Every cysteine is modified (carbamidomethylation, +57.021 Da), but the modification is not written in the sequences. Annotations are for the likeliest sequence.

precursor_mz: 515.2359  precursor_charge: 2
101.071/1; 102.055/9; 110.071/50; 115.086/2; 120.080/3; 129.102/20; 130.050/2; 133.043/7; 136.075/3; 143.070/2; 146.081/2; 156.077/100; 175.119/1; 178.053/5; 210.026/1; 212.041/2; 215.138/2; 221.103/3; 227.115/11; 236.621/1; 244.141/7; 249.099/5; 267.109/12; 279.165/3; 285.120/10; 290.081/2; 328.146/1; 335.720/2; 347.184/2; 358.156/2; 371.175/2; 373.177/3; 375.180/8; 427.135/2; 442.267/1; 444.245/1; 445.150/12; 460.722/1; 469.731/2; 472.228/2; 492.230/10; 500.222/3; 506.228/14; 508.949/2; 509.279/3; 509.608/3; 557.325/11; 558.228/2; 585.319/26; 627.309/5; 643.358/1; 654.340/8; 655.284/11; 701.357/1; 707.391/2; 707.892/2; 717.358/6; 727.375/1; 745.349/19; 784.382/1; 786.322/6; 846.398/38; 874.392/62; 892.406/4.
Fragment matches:
  156.077 y1
  285.120 y2
  445.150 y3
  558.228 y4
  655.284 y5
  328.146 y5^2
  786.322 y6
  244.141 b2
  375.180 b3
  472.228 b4
  236.621 b4^2
  585.319 b5
  745.349 b6
  373.177 b6^2
  874.392 b7
  267.109 y2-H2O
  427.135 y3-H2O
  227.115 b2-NH3
  358.156 b3-NH3
  347.184 a3
  557.325 a5
  717.358 a6
  846.398 a7
  506.228 prec-H2O^2
  290.081 internal CE
  371.175 internal PIC
  102.055 imm. E
  110.071 imm. H
  133.043 imm. C(cam)
Potential peptides:
  SRMPICEH - almost certain, 99%
Modifications: only the fixed ones
Calculated mass: 1028.4532 Da
Precursor error: +4.0 ppm
Share of listed intensity explained: 80%
Cleavages seen: 6 of 7
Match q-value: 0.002
Source protein: Serine protease inhibitor Kazal-type 4 (SPINK4, O60575)
Location: 32-39
Protein's organism: Homo sapiens
Neutral mass: 1028.457 Da

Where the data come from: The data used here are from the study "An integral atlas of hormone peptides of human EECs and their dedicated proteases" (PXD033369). The biological material was derived from Homo sapiens. The analysis was done without digesting the sample with a protease. Measurements were performed with Orbitrap Exploris 480 as the instrument.